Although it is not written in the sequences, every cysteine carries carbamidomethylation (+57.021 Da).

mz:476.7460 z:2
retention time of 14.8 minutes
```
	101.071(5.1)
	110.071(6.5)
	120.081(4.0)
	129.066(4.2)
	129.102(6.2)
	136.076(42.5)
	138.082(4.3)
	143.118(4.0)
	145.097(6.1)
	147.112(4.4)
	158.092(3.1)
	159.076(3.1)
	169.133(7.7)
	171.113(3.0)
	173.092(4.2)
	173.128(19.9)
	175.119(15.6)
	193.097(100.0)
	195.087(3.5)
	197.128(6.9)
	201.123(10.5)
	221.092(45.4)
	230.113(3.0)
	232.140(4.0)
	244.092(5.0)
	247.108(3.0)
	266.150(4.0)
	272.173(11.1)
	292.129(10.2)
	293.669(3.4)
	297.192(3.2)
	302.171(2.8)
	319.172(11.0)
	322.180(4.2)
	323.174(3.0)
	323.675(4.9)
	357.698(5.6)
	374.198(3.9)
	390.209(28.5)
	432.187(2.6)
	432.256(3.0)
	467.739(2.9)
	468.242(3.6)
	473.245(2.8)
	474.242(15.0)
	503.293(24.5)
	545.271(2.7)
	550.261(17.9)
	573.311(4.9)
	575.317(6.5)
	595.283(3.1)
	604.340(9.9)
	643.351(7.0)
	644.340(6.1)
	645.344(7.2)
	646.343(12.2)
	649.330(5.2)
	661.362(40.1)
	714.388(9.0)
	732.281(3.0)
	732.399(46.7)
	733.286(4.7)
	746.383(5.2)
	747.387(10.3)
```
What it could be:
1. GYAGTLASGR - very high, 99%
Mods: none
Share of listed intensity explained: 65%
Backbone bonds with an ion: 8 of 9
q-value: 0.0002
Protein: Sulfate adenylyltransferase subunit 1 (cysN, Q8X7X7)
Residues: 262-271
Organism: Escherichia coli
Observed mass: 951.477 Da
Peak labels:
```
	101.071(5.1) [internal AG-CO]
	110.071(6.5) [n/a]
	120.081(4.0) [n/a]
	129.066(4.2) [internal AG]
	129.102(6.2) [n/a]
	136.076(42.5) [immonium Y]
	138.082(4.3) [n/a]
	143.118(4.0) [n/a]
	145.097(6.1) [n/a]
	147.112(4.4) [n/a]
	158.092(3.1) [y1-NH3]
	159.076(3.1) [internal GT]
	169.133(7.7) [n/a]
	171.113(3.0) [n/a]
	173.092(4.2) [n/a]
	173.128(19.9) [n/a]
	175.119(15.6) [y1]
	193.097(100.0) [a2]
	195.087(3.5) [n/a]
	197.128(6.9) [n/a]
	201.123(10.5) [n/a]
	221.092(45.4) [b2]
	230.113(3.0) [internal AGT]
	232.140(4.0) [y2]
	244.092(5.0) [n/a]
	247.108(3.0) [n/a]
	266.150(4.0) [n/a]
	272.173(11.1) [n/a]
	292.129(10.2) [b3]
	293.669(3.4) [y6-H2O²⁺]
	297.192(3.2) [n/a]
	302.171(2.8) [n/a]
	319.172(11.0) [y3]
	322.180(4.2) [y7-H2O²⁺]
	323.174(3.0) [n/a]
	323.675(4.9) [n/a]
	357.698(5.6) [y8-H2O²⁺]
	374.198(3.9) [n/a]
	390.209(28.5) [y4]
	432.187(2.6) [b5-H2O]
	432.256(3.0) [n/a]
	467.739(2.9) [precursor-H2O²⁺]
	468.242(3.6) [n/a]
	473.245(2.8) [n/a]
	474.242(15.0) [n/a]
	503.293(24.5) [y5]
	545.271(2.7) [b6-H2O]
	550.261(17.9) [n/a]
	573.311(4.9) [n/a]
	575.317(6.5) [n/a]
	595.283(3.1) [n/a]
	604.340(9.9) [y6]
	643.351(7.0) [y7-H2O]
	644.340(6.1) [y7-NH3]
	645.344(7.2) [n/a]
	646.343(12.2) [n/a]
	649.330(5.2) [n/a]
	661.362(40.1) [y7]
	714.388(9.0) [y8-H2O]
	732.281(3.0) [n/a]
	732.399(46.7) [y8]
	733.286(4.7) [n/a]
	746.383(5.2) [n/a]
	747.387(10.3) [n/a]
```

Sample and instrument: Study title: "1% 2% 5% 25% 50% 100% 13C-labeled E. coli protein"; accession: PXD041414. organism=Escherichia coli. The sample: material: cells; medium: M9 minimal medium with glucose; extract: TCA-acetone protein extract, FASP tryptic digest; treatment: 13C-glucose labelling; dose: 5% 13C atom abundance. The peptides result from digestion with trypsin. MS instrument: Orbitrap Fusion | fragmentation: HCD.